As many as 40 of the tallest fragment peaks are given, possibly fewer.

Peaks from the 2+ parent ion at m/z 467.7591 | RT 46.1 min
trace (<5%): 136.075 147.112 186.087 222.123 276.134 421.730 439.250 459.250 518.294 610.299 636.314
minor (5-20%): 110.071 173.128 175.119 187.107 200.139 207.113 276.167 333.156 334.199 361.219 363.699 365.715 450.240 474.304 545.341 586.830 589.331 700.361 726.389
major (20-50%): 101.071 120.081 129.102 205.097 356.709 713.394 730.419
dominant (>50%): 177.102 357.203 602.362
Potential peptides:
1. GFQGAIK[+58.0055]R (confidence 75%)
Peak identities: y5 (602.362), a2 (177.102), y6-NH3 2+ (357.203), y6 (730.419), immonium Q (101.071), immonium F (120.081), b2 (205.097), y6-NH3 (713.394), y1 (175.119), y4 (545.341), y3 (474.304), y2 (361.219), y6 2+ (365.715), b3 (333.156), int(FQ) (276.134), y7 2+ (439.250), precursor-NH3 2+ (459.250), int(QG) (186.087)

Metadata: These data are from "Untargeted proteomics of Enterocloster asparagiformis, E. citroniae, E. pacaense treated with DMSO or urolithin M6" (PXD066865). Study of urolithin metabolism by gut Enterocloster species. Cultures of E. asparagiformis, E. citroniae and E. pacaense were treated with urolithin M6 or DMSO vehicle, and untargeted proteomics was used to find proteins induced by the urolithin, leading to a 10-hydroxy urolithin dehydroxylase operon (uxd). Sample details: material: cell lysate; treatment: vehicle (DMSO); time: 4 h. Cleavage enzyme: trypsin. The spectra were recorded on Orbitrap Fusion.